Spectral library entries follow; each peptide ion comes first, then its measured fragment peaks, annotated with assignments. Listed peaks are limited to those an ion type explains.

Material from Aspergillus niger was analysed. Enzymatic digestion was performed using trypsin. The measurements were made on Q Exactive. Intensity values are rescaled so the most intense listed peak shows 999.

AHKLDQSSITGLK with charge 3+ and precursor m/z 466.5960
mz 101.071 intensity 159 = imm Q;
mz 110.071 intensity 707 = imm H;
mz 129.102 intensity 999 = y1-H2O+;
mz 130.086 intensity 681 = y1-NH3+;
mz 147.112 intensity 760 = y1+;
mz 181.108 intensity 266 = a2+;
mz 201.123 intensity 283 = y4-NH3++;
mz 209.103 intensity 981 = b2+;
mz 254.149 intensity 190 = internal-ITG-H2O;
mz 260.196 intensity 256 = y2+;
mz 272.158 intensity 168 = internal-ITG;
mz 317.217 intensity 368 = y3+;
mz 337.198 intensity 111 = b3+;
mz 357.212 intensity 111 = internal-KLD;
mz 418.264 intensity 881 = y4+;
mz 450.282 intensity 173 = b4+;
mz 494.269 intensity 99 = internal-HKLD;
mz 531.349 intensity 214 = y5+;
mz 565.308 intensity 123 = b5+;
mz 618.380 intensity 330 = y6+;
mz 705.413 intensity 216 = y7+
Probability: 99%

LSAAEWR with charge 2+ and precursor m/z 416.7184
mz 60.045 intensity 31 = imm S;
mz 84.045 intensity 21 = imm E-H2O;
mz 86.097 intensity 999 = imm L/I;
mz 102.055 intensity 14 = imm E;
mz 112.087 intensity 12 = imm R-NH3;
mz 115.087 intensity 28 = internal-AA-CO;
mz 131.081 intensity 32 = internal-SA-CO;
mz 143.081 intensity 29 = internal-AA;
mz 158.092 intensity 48 = y1-NH3+;
mz 159.076 intensity 34 = internal-SA;
mz 159.091 intensity 62 = imm W;
mz 173.128 intensity 144 = a2+;
mz 175.118 intensity 102 = y1+;
mz 183.112 intensity 80 = b2-H2O+;
mz 201.086 intensity 19 = internal-AE;
mz 201.123 intensity 59 = b2+;
mz 230.113 intensity 20 = internal-SAA;
mz 254.148 intensity 25 = b3-H2O+;
mz 272.123 intensity 17 = internal-AAE;
mz 344.170 intensity 75 = y2-NH3+;
mz 359.157 intensity 15 = internal-SAAE;
mz 361.197 intensity 219 = y2+;
mz 490.238 intensity 36 = y3+;
mz 561.275 intensity 44 = y4+;
mz 632.311 intensity 56 = y5+;
mz 719.344 intensity 27 = y6+
Probability: 99%

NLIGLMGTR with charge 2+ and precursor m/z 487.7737
mz 74.060 intensity 48 = imm T;
mz 86.097 intensity 999 = imm L/I;
mz 87.055 intensity 47 = a1+;
mz 112.087 intensity 26 = imm R-NH3;
mz 143.117 intensity 40 = internal-IG-CO;
mz 158.092 intensity 46 = y1-NH3+;
mz 159.076 intensity 23 = internal-GT;
mz 171.113 intensity 25 = internal-IG;
mz 175.119 intensity 91 = y1+;
mz 200.139 intensity 584 = a2+;
mz 228.134 intensity 158 = b2+;
mz 284.196 intensity 52 = internal-LIG;
mz 316.159 intensity 26 = y3-NH3+;
mz 333.187 intensity 19 = y3+;
mz 341.216 intensity 43 = b3+;
mz 447.200 intensity 24 = y4-NH3+;
mz 464.228 intensity 74 = y4+;
mz 634.332 intensity 281 = y6+;
mz 747.417 intensity 137 = y7+
Probability: 98%

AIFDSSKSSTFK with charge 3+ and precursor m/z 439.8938
mz 120.081 intensity 999 = imm F;
mz 129.102 intensity 400 = y1-H2O+;
mz 130.086 intensity 103 = y1-NH3+;
mz 147.076 intensity 41 = internal-SS-CO;
mz 147.112 intensity 127 = y1+;
mz 157.133 intensity 528 = a2+;
mz 175.071 intensity 25 = internal-SS;
mz 185.128 intensity 56 = b2+;
mz 216.134 intensity 38 = internal-SK;
mz 235.107 intensity 151 = internal-FD-CO;
mz 263.101 intensity 96 = internal-FD;
mz 294.180 intensity 63 = y2+;
mz 395.229 intensity 26 = y3+;
mz 436.230 intensity 47 = y8++;
mz 482.260 intensity 36 = y4+;
mz 493.741 intensity 34 = y9++;
mz 569.291 intensity 115 = y5+;
mz 697.380 intensity 45 = y6+;
mz 784.415 intensity 47 = y7+;
mz 871.446 intensity 72 = y8+;
mz 986.476 intensity 53 = y9+
Probability: 99%